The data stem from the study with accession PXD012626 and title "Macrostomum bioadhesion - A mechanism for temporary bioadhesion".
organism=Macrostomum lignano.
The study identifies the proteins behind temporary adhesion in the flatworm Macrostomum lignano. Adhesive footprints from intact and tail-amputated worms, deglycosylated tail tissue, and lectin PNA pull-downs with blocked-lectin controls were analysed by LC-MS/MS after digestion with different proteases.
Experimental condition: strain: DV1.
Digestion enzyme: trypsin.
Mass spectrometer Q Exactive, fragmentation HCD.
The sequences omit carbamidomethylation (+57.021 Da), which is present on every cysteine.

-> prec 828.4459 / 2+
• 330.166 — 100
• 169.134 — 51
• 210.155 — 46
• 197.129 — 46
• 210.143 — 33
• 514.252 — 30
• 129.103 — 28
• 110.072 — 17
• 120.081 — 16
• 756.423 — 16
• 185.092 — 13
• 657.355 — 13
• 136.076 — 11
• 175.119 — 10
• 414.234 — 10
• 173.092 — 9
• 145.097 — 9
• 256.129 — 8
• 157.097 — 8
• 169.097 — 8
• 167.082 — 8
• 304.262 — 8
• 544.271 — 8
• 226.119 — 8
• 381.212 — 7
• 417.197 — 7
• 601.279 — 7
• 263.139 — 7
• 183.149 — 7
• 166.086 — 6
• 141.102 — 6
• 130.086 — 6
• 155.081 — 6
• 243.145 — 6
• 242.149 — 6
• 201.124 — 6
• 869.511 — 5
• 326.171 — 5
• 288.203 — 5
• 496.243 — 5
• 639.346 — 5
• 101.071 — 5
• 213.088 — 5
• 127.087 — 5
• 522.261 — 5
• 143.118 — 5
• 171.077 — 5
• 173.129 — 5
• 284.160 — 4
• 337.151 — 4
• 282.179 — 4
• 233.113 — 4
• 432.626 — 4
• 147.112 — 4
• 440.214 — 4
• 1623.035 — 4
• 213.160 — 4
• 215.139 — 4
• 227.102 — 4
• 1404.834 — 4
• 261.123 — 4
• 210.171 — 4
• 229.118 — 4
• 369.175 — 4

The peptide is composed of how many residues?
Length: 16 residues.

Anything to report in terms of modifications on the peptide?
None to report.

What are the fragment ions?
233.113 is y2; 330.166 is y3; 417.197 is y4; 514.252 is y5; 601.279 is y6; 173.092 is b2; 544.271 is b5; 657.355 is b6; 756.423 is b7; 869.511 is b8; 496.243 is y5-H2O; 155.081 is b2-H2O; 639.346 is b6-H2O; 145.097 is a2; 284.160 is int(SPV); 369.175 is int(SPSP); 381.212 is int(PSPV)

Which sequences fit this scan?
1) TAENKIVIVSSPSPVD (99%)